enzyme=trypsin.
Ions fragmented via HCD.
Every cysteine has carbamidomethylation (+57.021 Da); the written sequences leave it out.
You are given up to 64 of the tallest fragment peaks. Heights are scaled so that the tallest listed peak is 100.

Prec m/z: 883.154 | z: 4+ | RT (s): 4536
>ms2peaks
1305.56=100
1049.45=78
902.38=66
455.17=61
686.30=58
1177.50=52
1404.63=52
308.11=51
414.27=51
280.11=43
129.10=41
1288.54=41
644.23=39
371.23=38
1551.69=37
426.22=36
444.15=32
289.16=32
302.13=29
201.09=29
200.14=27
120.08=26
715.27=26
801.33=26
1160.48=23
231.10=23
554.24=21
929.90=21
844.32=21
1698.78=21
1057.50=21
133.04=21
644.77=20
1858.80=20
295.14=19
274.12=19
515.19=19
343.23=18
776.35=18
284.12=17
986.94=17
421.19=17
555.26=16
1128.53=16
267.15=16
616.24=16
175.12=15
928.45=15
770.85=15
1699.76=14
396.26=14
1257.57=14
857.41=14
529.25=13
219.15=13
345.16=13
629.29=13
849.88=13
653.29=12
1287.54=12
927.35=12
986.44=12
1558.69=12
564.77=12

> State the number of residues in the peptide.
It has 30 residues.

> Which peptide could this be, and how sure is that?
AKLTPGCEAEAETEAICFFVQQFTDMEHNR 98%

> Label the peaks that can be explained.
175.12	y1
289.16	y2
426.22	y3
555.26	y4
686.30	y5
801.33	y6
902.38	y7
1049.45	y8
1177.50	y9
1305.56	y10
653.29	y10 2+
1404.63	y11
1551.69	y12
776.35	y12 2+
1698.78	y13
849.88	y13 2+
1858.80	y14
929.90	y14 2+
986.44	y15 2+
200.14	b2
414.27	b4
857.41	b8
928.45	b9
1057.50	b10
529.25	b10 2+
1128.53	b11
564.77	b11 2+
1257.57	b12
629.29	b12 2+
1558.69	b15
1160.48	y9-NH3
1287.54	y10-H2O
1288.54	y10-NH3
644.77	y10-NH3 2+
396.26	b4-H2O
770.85	b15-H2O 2+
201.09	int. EA
231.10	int. ET
267.15	int. FF-CO
274.12	int. IC
280.11	int. CF-CO
284.12	int. AET-H2O
295.14	int. FF
302.13	int. AET
308.11	int. CF
343.23	int. KLT
345.16	int. AIC
421.19	int. ICF
444.15	int. PGCE
455.17	int. CFF
515.19	int. PGCEA
554.24	int. CFFV
644.23	int. PGCEAE
120.08	Imm-F
133.04	Imm-C(cam)
986.94	y15 2+ iso1